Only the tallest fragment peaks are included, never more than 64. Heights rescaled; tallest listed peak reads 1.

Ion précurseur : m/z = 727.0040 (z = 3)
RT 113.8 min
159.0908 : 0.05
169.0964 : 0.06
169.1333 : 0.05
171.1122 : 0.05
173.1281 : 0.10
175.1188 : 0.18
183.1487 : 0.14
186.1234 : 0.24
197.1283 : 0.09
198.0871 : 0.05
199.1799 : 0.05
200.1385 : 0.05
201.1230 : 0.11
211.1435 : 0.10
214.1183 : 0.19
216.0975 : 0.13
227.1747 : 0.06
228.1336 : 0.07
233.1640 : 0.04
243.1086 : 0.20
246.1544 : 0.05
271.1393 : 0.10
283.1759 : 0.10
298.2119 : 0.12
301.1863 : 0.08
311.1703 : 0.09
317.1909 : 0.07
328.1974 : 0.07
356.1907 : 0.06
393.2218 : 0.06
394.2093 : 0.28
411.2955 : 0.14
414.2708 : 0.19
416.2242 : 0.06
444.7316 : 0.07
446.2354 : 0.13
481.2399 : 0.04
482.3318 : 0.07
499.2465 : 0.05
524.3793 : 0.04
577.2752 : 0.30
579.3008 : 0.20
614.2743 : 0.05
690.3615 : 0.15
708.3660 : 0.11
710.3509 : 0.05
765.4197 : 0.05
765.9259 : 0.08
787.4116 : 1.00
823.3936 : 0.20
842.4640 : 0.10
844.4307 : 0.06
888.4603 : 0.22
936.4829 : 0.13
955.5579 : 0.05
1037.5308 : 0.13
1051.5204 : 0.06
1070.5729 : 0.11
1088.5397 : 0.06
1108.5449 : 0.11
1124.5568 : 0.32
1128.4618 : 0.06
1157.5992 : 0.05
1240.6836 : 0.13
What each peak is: y1 175.1188; y2 246.1544; y3 317.1909; y4 446.2354; y5 577.2752; y6 690.3615; y7 787.4116; y7++ 394.2093; y8 888.4603; y8++ 444.7316; y9 1051.5204; y10 1108.5449; b3 243.1086; b4 356.1907; b6 614.2743; a4 328.1974
Best candidate: GANLEEVNDEGYTPLMEAAR
ID confidence: almost certain, 99%
Formula: C91H143N25O35S
Monoisotopic mass: 2177.9899 Da
Precursor error: +0.1 ppm
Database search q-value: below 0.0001
Order taken from the database: G1-N3, V7-E10

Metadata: The study's record names Homo sapiens and Mus musculus. The protease here was trypsin. Data acquired on Q Exactive.